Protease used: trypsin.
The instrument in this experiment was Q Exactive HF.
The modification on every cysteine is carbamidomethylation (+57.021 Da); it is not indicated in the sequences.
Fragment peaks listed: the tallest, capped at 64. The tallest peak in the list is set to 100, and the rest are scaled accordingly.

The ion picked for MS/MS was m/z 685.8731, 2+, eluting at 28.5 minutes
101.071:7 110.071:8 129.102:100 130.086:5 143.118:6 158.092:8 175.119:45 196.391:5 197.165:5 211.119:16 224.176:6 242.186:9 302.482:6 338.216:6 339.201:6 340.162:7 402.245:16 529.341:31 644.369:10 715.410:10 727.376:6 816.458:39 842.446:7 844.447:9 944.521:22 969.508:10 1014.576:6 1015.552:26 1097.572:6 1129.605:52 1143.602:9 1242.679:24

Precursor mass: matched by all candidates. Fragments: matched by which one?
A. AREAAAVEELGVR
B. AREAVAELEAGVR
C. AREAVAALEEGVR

Option B, AREAVAELEAGVR. Matching b and y ions: 4 for A, 9 for B and 5 for C.

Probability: 99%
Fragment matches: y1 175.119 | y4 402.245 | y6 644.369 | y8 844.447 | y10 1014.576 | y11 1143.602 | b7 727.376 | b9 969.508 | b11 1097.572 | y1-NH3 158.092 | b2-NH3 211.119 | b3-NH3 340.162
Another precursor seems to contribute: KLNAQTADLLQR, charge 2, m/z 685.89; its peaks: b2 242.186 | y6 715.410 | y7 816.458 | y8 944.521 | y9 1015.552 | y10 1129.605 | y11 1242.679